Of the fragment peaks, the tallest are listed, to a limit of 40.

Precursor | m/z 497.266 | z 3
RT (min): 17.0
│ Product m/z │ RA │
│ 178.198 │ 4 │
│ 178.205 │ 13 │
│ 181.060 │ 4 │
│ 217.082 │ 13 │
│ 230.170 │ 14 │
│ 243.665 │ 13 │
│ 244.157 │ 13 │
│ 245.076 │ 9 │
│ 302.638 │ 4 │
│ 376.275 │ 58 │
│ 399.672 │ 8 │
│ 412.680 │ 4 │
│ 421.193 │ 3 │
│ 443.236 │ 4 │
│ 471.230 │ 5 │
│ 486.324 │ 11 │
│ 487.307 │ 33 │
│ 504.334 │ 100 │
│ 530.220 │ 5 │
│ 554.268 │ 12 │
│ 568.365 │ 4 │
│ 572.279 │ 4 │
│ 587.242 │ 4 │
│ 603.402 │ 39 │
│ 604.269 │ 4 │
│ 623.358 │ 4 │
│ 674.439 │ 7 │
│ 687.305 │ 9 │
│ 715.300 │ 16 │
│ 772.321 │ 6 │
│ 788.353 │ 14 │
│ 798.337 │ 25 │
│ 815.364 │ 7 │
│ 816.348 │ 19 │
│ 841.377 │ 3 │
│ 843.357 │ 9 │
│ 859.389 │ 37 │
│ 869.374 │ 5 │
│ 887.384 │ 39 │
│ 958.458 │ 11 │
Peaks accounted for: [(376.28, "y1"), (504.33, "y2"), (603.40, "y3"), (674.44, "y4"), (623.36, "y9++"), (245.08, "b2"), (530.22, "b4"), (587.24, "b5"), (715.30, "b6"), (816.35, "b7"), (887.38, "b8"), (486.32, "y2-H2O"), (487.31, "y2-NH3"), (244.16, "y2-NH3++"), (798.34, "b7-H2O"), (399.67, "b7-H2O++"), (869.37, "b8-H2O"), (217.08, "a2"), (687.31, "a6"), (788.35, "a7"), (859.39, "a8"), (443.24, "internal RGQT"), (471.23, "internal ERGQ"), (230.17, "tag ion")]
Peptide: DEERGQTAVQK(+229.16)
How sure: 99%
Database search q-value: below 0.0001
Protein: Carbonyl reductase [NADPH] 1 (Cbr1, P48758)
Position in protein: 39-49
Organism: Mus musculus
Neutral mass: 1488.776 Da

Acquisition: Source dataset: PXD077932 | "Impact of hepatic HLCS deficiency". Material from Mus musculus was analysed. Conditions of this sample: run type: fraction series; material: liver; genotype: Hlcs floxed; time: 24 h fasted; tmt mix: eGFP-injected control and iCre-injected Hlcs liver knockout; fraction: 17. The proteins underwent trypsin digestion. Fragment spectra were generated by HCD and measured on Orbitrap Fusion Lumos.